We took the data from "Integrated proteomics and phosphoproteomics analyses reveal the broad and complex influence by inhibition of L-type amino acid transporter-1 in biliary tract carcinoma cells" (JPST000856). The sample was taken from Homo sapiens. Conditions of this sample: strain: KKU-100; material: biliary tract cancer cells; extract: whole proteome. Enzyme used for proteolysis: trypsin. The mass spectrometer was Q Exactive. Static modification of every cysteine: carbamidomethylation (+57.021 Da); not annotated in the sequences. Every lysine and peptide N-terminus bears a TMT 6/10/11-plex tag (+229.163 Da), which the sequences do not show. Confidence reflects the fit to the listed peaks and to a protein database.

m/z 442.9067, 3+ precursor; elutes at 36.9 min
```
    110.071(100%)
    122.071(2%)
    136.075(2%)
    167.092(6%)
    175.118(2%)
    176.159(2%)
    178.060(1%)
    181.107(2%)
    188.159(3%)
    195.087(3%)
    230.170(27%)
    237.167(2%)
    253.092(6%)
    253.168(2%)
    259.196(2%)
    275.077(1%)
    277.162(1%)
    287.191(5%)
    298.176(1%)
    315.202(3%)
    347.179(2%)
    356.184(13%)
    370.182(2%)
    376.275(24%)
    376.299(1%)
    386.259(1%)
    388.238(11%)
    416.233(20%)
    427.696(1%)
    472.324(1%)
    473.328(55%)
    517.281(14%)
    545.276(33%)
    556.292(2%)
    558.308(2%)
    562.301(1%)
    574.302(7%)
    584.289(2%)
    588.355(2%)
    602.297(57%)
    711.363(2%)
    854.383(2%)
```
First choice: GEEGHDPK [high, 99%]
PTMs: only the fixed ones
Monoisotopic mass: 1325.6981 Da
Precursor mass error: +0.1 ppm
From protein: Heterogeneous nuclear ribonucleoprotein A3 (HNRNPA3, P51991)
Protein positions: 22-29
Organism: Homo sapiens
Order taken from the database: none
Annotated peaks: 110.07 H immonium | 167.09 internal-GH-CO | 195.09 internal-GH | 230.17 cleaved tag | 237.17 y2++ | 253.09 internal-HD | 259.20 a1 | 287.19 b1 | 370.18 b5++ | 376.28 y1 | 388.24 a2 | 416.23 b2 | 427.70 b6++ | 473.33 y2 | 517.28 a3 | 545.28 b3 | 574.30 a4 | 584.29 b4-H2O | 588.36 y3 | 602.30 b4 | 854.38 b6